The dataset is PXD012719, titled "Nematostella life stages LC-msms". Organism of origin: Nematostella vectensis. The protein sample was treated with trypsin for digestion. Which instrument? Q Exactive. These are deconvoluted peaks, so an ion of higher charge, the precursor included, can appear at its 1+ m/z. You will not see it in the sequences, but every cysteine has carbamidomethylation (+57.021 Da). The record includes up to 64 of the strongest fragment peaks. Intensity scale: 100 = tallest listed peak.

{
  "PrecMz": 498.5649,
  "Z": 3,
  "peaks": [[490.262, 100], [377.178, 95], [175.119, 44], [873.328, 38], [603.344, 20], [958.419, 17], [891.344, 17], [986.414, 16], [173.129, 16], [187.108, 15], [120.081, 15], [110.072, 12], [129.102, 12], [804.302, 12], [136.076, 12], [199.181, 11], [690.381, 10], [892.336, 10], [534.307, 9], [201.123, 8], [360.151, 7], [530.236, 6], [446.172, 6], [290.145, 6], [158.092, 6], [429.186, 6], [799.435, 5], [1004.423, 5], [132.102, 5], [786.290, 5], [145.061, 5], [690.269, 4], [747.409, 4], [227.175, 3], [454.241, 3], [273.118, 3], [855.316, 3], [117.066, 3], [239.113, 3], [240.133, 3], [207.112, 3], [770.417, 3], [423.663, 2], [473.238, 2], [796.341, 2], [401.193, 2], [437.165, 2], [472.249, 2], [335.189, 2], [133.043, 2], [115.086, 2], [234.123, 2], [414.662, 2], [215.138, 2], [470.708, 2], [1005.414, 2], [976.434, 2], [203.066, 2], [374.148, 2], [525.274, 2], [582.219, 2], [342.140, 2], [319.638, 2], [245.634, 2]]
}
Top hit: SGFHTCGGSLISDR (confidence 99%)
Modified residues: only the fixed ones
Molecular formula: C61H96N20O22S
Precursor mass error: -0.0 ppm
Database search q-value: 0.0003
Protein: Peptidase S1 domain-containing protein (NEMVEDRAFT_v1g25219, A7RW61)
Residues: 24-37
Measured neutral mass: 1492.673 Da
Order not shown by the fragments: S1-G2, F3-H4
Matched peaks:
110.072,imm H
117.066,a2
120.081,imm F
133.043,imm C(cam)
145.061,b2
158.092,y1-NH3
173.129,internal SL-CO
175.119,y1
199.181,internal LI-CO
201.123,internal SL
203.066,internal SD
227.175,internal LI
239.113,internal HT
245.634,y4 2+
273.118,y2-NH3
290.145,y2
360.151,y3-NH3
374.148,b7 2+
377.178,y3
401.193,a4
429.186,b4
437.165,b9-H2O 2+
446.172,b9 2+
472.249,y4-H2O
473.238,y4-NH3
490.262,y4
530.236,b5
603.344,y5
690.269,b6
690.381,y6
786.290,b8-H2O
804.302,b8
873.328,b9-H2O
891.344,b9
976.434,a10
986.414,b10-H2O
1004.423,b10